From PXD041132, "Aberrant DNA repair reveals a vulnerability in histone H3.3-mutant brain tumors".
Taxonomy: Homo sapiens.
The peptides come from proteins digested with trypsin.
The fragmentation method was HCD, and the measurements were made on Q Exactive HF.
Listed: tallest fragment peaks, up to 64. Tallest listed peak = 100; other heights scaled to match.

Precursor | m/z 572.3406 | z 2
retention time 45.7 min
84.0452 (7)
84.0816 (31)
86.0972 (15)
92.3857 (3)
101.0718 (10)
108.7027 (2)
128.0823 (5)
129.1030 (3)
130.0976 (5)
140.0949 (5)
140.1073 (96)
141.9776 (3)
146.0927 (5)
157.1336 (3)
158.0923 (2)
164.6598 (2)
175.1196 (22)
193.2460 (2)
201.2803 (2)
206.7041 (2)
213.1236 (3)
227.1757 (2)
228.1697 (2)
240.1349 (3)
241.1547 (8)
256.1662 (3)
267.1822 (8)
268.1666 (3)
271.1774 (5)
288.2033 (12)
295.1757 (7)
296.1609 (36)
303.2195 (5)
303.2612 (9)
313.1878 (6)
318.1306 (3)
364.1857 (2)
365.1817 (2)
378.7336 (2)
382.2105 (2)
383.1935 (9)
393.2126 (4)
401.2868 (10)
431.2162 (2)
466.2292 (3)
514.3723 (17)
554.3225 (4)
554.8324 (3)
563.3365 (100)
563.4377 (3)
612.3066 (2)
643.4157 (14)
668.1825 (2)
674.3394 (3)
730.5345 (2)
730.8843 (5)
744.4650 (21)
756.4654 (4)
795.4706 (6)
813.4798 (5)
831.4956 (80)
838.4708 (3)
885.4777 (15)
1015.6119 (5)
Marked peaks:
y1+ +R: 175.1196
y2+ +I: 288.2033
y3+ +L: 401.2868
y4+ +L: 514.3723
y5+ +E: 643.4157
y6+ +T: 744.4650
y7+ +S: 831.4956
y8+ +K[+56.0262]: 1015.6119
b2+ +QK[+56.0262]: 313.1878
y1-NH3+: 158.0923
y2-NH3+: 271.1774
y7-H2O+: 813.4798
b2-H2O+: 295.1757
b2-NH3+: 296.1609
b3-H2O+: 382.2105
b3-NH3+: 383.1935
b5-H2O+: 612.3066
b7-H2O+: 838.4708
a1+: 101.0718
precursor-H2O++: 563.3365
LL internal: 227.1757
STE internal: 318.1306
STEL internal: 431.2162
immonium E-H2O: 84.0452
immonium L/I: 86.0972
Candidate: QK[+56.0262]STELLIR [probable, 90%]
PTMs: propionylation on K2 | Theoretical neutral mass: 1142.6659 Da | Error: +0.6 ppm | Explained intensity: 59% | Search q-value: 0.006 | Precursor neutral mass: 1142.667 Da | Order not fixed by the main ion series: none